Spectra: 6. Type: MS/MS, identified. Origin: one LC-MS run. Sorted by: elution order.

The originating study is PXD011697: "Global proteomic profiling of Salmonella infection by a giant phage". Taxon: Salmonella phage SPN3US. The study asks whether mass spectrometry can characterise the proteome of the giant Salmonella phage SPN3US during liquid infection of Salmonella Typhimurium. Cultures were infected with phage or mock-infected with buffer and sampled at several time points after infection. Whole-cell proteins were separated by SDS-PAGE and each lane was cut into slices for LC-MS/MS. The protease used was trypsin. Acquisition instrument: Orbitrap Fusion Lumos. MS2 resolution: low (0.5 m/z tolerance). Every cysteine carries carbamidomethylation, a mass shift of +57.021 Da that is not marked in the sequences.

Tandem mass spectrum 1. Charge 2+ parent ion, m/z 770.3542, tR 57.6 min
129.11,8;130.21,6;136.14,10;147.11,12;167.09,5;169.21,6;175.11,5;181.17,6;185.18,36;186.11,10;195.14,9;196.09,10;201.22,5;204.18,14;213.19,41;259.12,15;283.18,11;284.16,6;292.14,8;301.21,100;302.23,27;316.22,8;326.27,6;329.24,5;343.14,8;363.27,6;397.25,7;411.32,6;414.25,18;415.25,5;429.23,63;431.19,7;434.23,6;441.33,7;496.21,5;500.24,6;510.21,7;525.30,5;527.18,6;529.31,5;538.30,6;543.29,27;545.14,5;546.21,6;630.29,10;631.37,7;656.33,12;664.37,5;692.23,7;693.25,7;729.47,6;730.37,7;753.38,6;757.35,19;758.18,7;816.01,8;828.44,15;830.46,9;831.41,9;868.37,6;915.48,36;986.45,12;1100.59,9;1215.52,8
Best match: EM[+15.9949]GDNFTVTDIPGK 99%
Interpreted peaks:
129.11,8 = y1-H2O;130.21,6 = n/a;136.14,10 = n/a;147.11,12 = y1;167.09,5 = n/a;169.21,6 = n/a;175.11,5 = n/a;181.17,6 = n/a;185.18,36 = n/a;186.11,10 = n/a;195.14,9 = n/a;196.09,10 = n/a;201.22,5 = n/a;204.18,14 = y2;213.19,41 = n/a;259.12,15 = b2-H2O;283.18,11 = y3-H2O;284.16,6 = n/a;292.14,8 = n/a;301.21,100 = y3;302.23,27 = n/a;316.22,8 = b3-H2O;326.27,6 = n/a;329.24,5 = n/a;343.14,8 = n/a;363.27,6 = n/a;397.25,7 = y4-NH3;411.32,6 = n/a;414.25,18 = y4;415.25,5 = y4 13C;429.23,63 = n/a;431.19,7 = b4-H2O;434.23,6 = n/a;441.33,7 = n/a;496.21,5 = n/a;500.24,6 = n/a;510.21,7 = n/a;525.30,5 = n/a;527.18,6 = n/a;529.31,5 = y5;538.30,6 = n/a;543.29,27 = n/a;545.14,5 = b5-H2O;546.21,6 = n/a;630.29,10 = y6;631.37,7 = n/a;656.33,12 = n/a;664.37,5 = n/a;692.23,7 = b6-H2O;693.25,7 = n/a;729.47,6 = y7;730.37,7 = n/a;753.38,6 = n/a;757.35,19 = n/a;758.18,7 = n/a;816.01,8 = n/a;828.44,15 = n/a;830.46,9 = y8;831.41,9 = n/a;868.37,6 = n/a;915.48,36 = n/a;986.45,12 = n/a;1100.59,9 = n/a;1215.52,8 = n/a

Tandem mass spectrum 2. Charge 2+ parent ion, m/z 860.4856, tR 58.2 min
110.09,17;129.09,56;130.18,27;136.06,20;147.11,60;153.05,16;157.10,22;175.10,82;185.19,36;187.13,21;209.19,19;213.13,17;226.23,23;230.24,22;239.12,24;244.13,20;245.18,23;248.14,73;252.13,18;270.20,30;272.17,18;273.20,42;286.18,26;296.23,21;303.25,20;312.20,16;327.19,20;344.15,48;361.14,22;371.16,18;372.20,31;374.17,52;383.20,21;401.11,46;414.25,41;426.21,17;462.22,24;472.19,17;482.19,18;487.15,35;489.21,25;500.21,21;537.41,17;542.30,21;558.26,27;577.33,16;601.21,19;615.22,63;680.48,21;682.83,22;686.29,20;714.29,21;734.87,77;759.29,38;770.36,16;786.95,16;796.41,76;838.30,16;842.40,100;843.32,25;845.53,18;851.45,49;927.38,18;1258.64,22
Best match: LATTQVRPLYDTITK 99%
Interpreted peaks:
110.09,17 = n/a;129.09,56 = y1-H2O;130.18,27 = n/a;136.06,20 = immonium Y;147.11,60 = y1;153.05,16 = n/a;157.10,22 = a2;175.10,82 = n/a;185.19,36 = b2;187.13,21 = n/a;209.19,19 = n/a;213.13,17 = n/a;226.23,23 = n/a;230.24,22 = y2-H2O;239.12,24 = n/a;244.13,20 = n/a;245.18,23 = n/a;248.14,73 = y2;252.13,18 = n/a;270.20,30 = n/a;272.17,18 = n/a;273.20,42 = n/a;286.18,26 = b3;296.23,21 = n/a;303.25,20 = n/a;312.20,16 = n/a;327.19,20 = n/a;344.15,48 = n/a;361.14,22 = y3;371.16,18 = n/a;372.20,31 = n/a;374.17,52 = n/a;383.20,21 = n/a;401.11,46 = n/a;414.25,41 = n/a;426.21,17 = n/a;462.22,24 = y4;472.19,17 = n/a;482.19,18 = n/a;487.15,35 = n/a;489.21,25 = n/a;500.21,21 = n/a;537.41,17 = n/a;542.30,21 = n/a;558.26,27 = n/a;577.33,16 = y5;601.21,19 = n/a;615.22,63 = n/a;680.48,21 = b12(2+);682.83,22 = n/a;686.29,20 = n/a;714.29,21 = n/a;734.87,77 = n/a;759.29,38 = n/a;770.36,16 = b7;786.95,16 = n/a;796.41,76 = n/a;838.30,16 = n/a;842.40,100 = n/a;843.32,25 = n/a;845.53,18 = n/a;851.45,49 = parent-H2O(2+);927.38,18 = n/a;1258.64,22 = b11

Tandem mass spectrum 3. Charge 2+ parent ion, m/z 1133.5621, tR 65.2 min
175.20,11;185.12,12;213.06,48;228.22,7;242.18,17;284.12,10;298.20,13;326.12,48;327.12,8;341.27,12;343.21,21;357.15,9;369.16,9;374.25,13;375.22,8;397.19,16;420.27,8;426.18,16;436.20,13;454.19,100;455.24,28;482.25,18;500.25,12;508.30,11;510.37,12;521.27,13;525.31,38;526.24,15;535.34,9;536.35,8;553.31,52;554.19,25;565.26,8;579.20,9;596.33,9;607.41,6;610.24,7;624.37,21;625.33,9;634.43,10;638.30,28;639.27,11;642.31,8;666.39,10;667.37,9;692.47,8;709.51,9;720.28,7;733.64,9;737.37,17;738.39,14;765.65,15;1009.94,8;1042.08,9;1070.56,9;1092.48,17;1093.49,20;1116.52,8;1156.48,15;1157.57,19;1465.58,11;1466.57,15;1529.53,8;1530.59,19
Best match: IAPDLQVPFEPSHENM[+15.9949]ANLK 90%
Interpreted peaks:
175.20,11 = n/a;185.12,12 = b2;213.06,48 = n/a;228.22,7 = n/a;242.18,17 = y2-H2O;284.12,10 = n/a;298.20,13 = n/a;326.12,48 = n/a;327.12,8 = n/a;341.27,12 = n/a;343.21,21 = n/a;357.15,9 = y3-NH3;369.16,9 = a4;374.25,13 = y3;375.22,8 = n/a;397.19,16 = b4;420.27,8 = n/a;426.18,16 = n/a;436.20,13 = n/a;454.19,100 = n/a;455.24,28 = n/a;482.25,18 = a5;500.25,12 = n/a;508.30,11 = n/a;510.37,12 = b5;521.27,13 = n/a;525.31,38 = n/a;526.24,15 = n/a;535.34,9 = n/a;536.35,8 = n/a;553.31,52 = n/a;554.19,25 = n/a;565.26,8 = n/a;579.20,9 = n/a;596.33,9 = n/a;607.41,6 = n/a;610.24,7 = a6;624.37,21 = n/a;625.33,9 = n/a;634.43,10 = n/a;638.30,28 = b6;639.27,11 = b6 13C;642.31,8 = n/a;666.39,10 = n/a;667.37,9 = n/a;692.47,8 = n/a;709.51,9 = a7;720.28,7 = b7-NH3;733.64,9 = n/a;737.37,17 = b7;738.39,14 = n/a;765.65,15 = y13(2+);1009.94,8 = n/a;1042.08,9 = n/a;1070.56,9 = n/a;1092.48,17 = b10-H2O;1093.49,20 = b10-NH3;1116.52,8 = n/a;1156.48,15 = y10;1157.57,19 = n/a;1465.58,11 = n/a;1466.57,15 = n/a;1529.53,8 = y13;1530.59,19 = n/a

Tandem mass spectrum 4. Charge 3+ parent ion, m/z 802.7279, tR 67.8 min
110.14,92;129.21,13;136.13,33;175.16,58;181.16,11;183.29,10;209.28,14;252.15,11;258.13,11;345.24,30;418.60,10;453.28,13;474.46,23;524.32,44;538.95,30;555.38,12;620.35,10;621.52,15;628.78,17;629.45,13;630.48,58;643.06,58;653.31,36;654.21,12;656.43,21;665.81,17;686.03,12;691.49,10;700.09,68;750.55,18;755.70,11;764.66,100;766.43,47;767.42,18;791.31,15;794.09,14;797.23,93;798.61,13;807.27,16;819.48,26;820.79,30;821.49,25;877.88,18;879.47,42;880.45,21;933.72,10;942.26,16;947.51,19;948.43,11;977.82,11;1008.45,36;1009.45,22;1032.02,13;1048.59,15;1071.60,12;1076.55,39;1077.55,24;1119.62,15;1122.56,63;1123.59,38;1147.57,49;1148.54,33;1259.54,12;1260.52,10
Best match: STRPITYQEAHNELLEAYDR 99%
Interpreted peaks:
110.14,92 = immonium H;129.21,13 = n/a;136.13,33 = immonium Y;175.16,58 = y1;181.16,11 = n/a;183.29,10 = n/a;209.28,14 = n/a;252.15,11 = n/a;258.13,11 = n/a;345.24,30 = b3;418.60,10 = n/a;453.28,13 = y3;474.46,23 = b8(2+);524.32,44 = y4;538.95,30 = b9(2+);555.38,12 = b5;620.35,10 = n/a;621.52,15 = n/a;628.78,17 = n/a;629.45,13 = n/a;630.48,58 = y10(2+);643.06,58 = b11(2+);653.31,36 = y5;654.21,12 = y5 13C;656.43,21 = b6;665.81,17 = y11(2+);686.03,12 = n/a;691.49,10 = n/a;700.09,68 = b12(2+);750.55,18 = n/a;755.70,11 = n/a;764.66,100 = b13(2+);766.43,47 = y6;767.42,18 = y6 13C;791.31,15 = n/a;794.09,14 = n/a;797.23,93 = n/a;798.61,13 = n/a;807.27,16 = n/a;819.48,26 = b7;820.79,30 = b14(2+);821.49,25 = n/a;877.88,18 = b15(2+);879.47,42 = y7;880.45,21 = y7 13C;933.72,10 = n/a;942.26,16 = b16(2+);947.51,19 = b8;948.43,11 = b8 13C;977.82,11 = b17(2+);1008.45,36 = y8;1009.45,22 = y8 13C;1032.02,13 = n/a;1048.59,15 = a9;1071.60,12 = n/a;1076.55,39 = b9;1077.55,24 = b9 13C;1119.62,15 = n/a;1122.56,63 = y9;1123.59,38 = y9 13C;1147.57,49 = b10;1148.54,33 = b10 13C;1259.54,12 = y10;1260.52,10 = y10 13C

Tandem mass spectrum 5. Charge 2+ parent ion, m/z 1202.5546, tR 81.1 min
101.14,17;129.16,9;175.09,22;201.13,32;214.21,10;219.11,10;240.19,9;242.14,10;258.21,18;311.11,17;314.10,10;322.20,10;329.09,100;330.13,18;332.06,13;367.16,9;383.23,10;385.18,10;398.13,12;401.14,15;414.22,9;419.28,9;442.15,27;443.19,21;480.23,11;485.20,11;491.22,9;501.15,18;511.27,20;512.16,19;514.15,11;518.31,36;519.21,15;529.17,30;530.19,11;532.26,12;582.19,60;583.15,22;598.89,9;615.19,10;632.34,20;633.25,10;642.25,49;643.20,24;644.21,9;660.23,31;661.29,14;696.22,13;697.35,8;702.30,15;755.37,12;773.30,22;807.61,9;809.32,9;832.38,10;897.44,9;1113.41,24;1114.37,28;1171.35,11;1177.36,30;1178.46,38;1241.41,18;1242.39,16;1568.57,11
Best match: AEQISMIFQDPM[+15.9949]TSLNPYM[+15.9949]R 99%
Interpreted peaks:
101.14,17 = n/a;129.16,9 = n/a;175.09,22 = y1;201.13,32 = b2;214.21,10 = n/a;219.11,10 = n/a;240.19,9 = n/a;242.14,10 = n/a;258.21,18 = n/a;311.11,17 = b3-H2O;314.10,10 = n/a;322.20,10 = y2;329.09,100 = b3;330.13,18 = n/a;332.06,13 = n/a;367.16,9 = n/a;383.23,10 = n/a;385.18,10 = n/a;398.13,12 = n/a;401.14,15 = n/a;414.22,9 = a4;419.28,9 = n/a;442.15,27 = b4;443.19,21 = n/a;480.23,11 = n/a;485.20,11 = y3;491.22,9 = n/a;501.15,18 = a5;511.27,20 = b5-H2O;512.16,19 = n/a;514.15,11 = n/a;518.31,36 = n/a;519.21,15 = n/a;529.17,30 = b5;530.19,11 = b5 13C;532.26,12 = n/a;582.19,60 = y4;583.15,22 = y4 13C;598.89,9 = n/a;615.19,10 = n/a;632.34,20 = n/a;633.25,10 = n/a;642.25,49 = b6-H2O;643.20,24 = n/a;644.21,9 = n/a;660.23,31 = b6;661.29,14 = b6 13C;696.22,13 = y5;697.35,8 = n/a;702.30,15 = n/a;755.37,12 = b7-H2O;773.30,22 = b7;807.61,9 = n/a;809.32,9 = y6;832.38,10 = n/a;897.44,9 = n/a;1113.41,24 = n/a;1114.37,28 = n/a;1171.35,11 = n/a;1177.36,30 = n/a;1178.46,38 = n/a;1241.41,18 = y10;1242.39,16 = y10 13C;1568.57,11 = n/a

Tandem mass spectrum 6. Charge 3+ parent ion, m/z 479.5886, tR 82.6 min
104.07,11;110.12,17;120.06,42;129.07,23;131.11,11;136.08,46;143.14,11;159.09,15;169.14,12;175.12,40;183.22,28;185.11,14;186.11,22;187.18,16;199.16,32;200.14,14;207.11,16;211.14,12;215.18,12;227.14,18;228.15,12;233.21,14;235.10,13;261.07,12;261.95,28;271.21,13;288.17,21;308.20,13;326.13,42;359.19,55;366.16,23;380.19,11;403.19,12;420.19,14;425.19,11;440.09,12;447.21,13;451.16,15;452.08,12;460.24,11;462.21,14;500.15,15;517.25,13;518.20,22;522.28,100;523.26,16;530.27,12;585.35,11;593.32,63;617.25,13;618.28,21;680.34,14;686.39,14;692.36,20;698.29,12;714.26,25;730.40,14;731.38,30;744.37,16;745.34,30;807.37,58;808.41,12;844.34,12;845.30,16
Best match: GTFNPIDVAYAIR 99%
Interpreted peaks:
104.07,11 = n/a;110.12,17 = n/a;120.06,42 = immonium F;129.07,23 = n/a;131.11,11 = n/a;136.08,46 = immonium Y;143.14,11 = n/a;159.09,15 = b2;169.14,12 = n/a;175.12,40 = y1;183.22,28 = n/a;185.11,14 = n/a;186.11,22 = n/a;187.18,16 = n/a;199.16,32 = n/a;200.14,14 = n/a;207.11,16 = n/a;211.14,12 = n/a;215.18,12 = n/a;227.14,18 = n/a;228.15,12 = n/a;233.21,14 = n/a;235.10,13 = n/a;261.07,12 = n/a;261.95,28 = n/a;271.21,13 = n/a;288.17,21 = y2;308.20,13 = n/a;326.13,42 = n/a;359.19,55 = y3;366.16,23 = n/a;380.19,11 = n/a;403.19,12 = n/a;420.19,14 = b4;425.19,11 = n/a;440.09,12 = n/a;447.21,13 = n/a;451.16,15 = n/a;452.08,12 = n/a;460.24,11 = n/a;462.21,14 = n/a;500.15,15 = b5-NH3;517.25,13 = b5;518.20,22 = n/a;522.28,100 = y4;523.26,16 = y4 13C;530.27,12 = n/a;585.35,11 = n/a;593.32,63 = y5;617.25,13 = n/a;618.28,21 = n/a;680.34,14 = n/a;686.39,14 = n/a;692.36,20 = y6;698.29,12 = n/a;714.26,25 = n/a;730.40,14 = n/a;731.38,30 = n/a;744.37,16 = n/a;745.34,30 = b7;807.37,58 = y7;808.41,12 = y7 13C;844.34,12 = b8;845.30,16 = n/a